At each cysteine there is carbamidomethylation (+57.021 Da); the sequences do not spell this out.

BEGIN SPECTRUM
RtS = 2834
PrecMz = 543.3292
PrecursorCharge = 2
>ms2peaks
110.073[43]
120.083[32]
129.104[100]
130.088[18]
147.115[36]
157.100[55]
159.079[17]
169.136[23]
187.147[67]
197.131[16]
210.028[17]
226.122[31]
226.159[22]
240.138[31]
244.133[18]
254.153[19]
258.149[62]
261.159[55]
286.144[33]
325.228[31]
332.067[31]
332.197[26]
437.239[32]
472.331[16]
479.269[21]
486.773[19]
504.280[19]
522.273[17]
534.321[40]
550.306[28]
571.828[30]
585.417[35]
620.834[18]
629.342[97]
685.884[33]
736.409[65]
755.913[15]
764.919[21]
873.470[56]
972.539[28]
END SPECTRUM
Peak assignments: y4 at 472.331, y5 +I at 585.417, prec-H2O²⁺ at 534.321
Matches:
1) QGDTVILLAR [60%]
2) LGSVIGNIQGK [10%]
3) another sequence or form [30%]
More than one peptide fits the precursor and some of the fragments.
Measured neutral mass: 1084.644 Da

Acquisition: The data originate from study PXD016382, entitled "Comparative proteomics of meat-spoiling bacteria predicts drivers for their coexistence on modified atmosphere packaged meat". Sample details: material: bacterial cells; medium: meat simulation medium; time: exponential growth phase. Proteins were digested with trypsin. Measured on Q Exactive HF-X (HCD).